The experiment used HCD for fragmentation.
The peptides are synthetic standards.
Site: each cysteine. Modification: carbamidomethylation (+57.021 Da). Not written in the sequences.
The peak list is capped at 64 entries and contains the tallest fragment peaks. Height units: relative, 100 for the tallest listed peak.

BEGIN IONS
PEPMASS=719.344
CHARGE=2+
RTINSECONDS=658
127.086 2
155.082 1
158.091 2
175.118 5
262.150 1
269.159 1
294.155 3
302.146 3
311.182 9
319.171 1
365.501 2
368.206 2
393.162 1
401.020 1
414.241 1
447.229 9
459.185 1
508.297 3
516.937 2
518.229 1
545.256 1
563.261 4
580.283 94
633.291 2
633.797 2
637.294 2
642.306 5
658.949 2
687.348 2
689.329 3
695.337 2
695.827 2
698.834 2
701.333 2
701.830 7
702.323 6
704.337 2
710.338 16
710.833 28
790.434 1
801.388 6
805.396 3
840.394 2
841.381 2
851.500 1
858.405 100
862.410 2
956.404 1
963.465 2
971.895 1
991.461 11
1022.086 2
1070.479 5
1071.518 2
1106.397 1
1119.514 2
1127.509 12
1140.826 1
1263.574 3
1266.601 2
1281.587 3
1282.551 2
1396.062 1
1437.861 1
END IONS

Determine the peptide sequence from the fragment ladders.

For the precursor at m/z 719.344 in charge state 2+, the neutral mass is 1436.673 Da.

y ladder, read from the C-terminal end, beginning with water plus a proton (19.018):
y1 175.118: +156.100 = R
y2 262.150: +87.032 = S
y3 319.171: +57.021 = G
y4 447.229: +128.058 = Q
y? 633.291: +186.062 = a gap that could be W, or A + D, or E + G
y? 704.337: +71.046 = A
y? 801.388: +97.051 = P
y? 858.405: +57.017 = G
y? 1070.479: +212.074 = a gap that could be D + P
y? 1127.509: +57.030 = G
Last y -> MH+ (whole peptide): 310.17 = a gap (residues unknown)

b-ion ladder, read starting at the N-terminus, from a single proton (1.007):
b2 155.082: +154.075 = a gap that could be G + P
b3 311.182: +156.100 = R
b4 368.206: +57.024 = G
b6 580.283: +212.077 = a gap that could be D + P
b7 637.294: +57.011 = G
b9 805.396: +168.102 = a gap that could be A + P
b10 862.410: +57.014 = G
b11 991.461: +129.051 = E
b12 1119.514: +128.053 = Q
b14 1263.574: +144.060 = a gap that could be G + S
Last b -> MH+ - H2O (whole peptide): 156.10 = R

These singly charged ions give only part of the sequence: [154.075]RG[212.077]GPAGEQGSR.

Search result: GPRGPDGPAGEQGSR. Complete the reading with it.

Gap 154.075 -> GP (154.074)
Gap 212.077 -> PD (212.080)
Its calculated mass is 1436.676 Da, and the precursor gives 1436.673.

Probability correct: 99%
Annotation: 858.41 is y9+; 580.28 is b6+; 710.83 is precursor-NH3++; 710.34 is precursor-H2O++; 1127.51 is y12+; 991.46 is b11+; 447.23 is y4+; 311.18 is b3+; 801.39 is y8+; 1070.48 is y11+; 642.31 is y13++; 175.12 is y1+; 563.26 is b6-NH3+; 1263.57 is b14+; 294.16 is b3-NH3+; 302.15 is y3-NH3+; 805.40 is b9+; 840.39 is y9-H2O+; 862.41 is b10+; 963.47 is a11+; 368.21 is b4+; 841.38 is y9-NH3+; 633.80 is y13-NH3++; 637.29 is b7+; 1119.51 is b12+; 633.29 is y6+; 127.09 is a2+; 704.34 is y7+; 1266.60 is y13-NH3+; 158.09 is y1-NH3+; 155.08 is b2+; 262.15 is y2+; 319.17 is y3+; 956.40 is y10-NH3+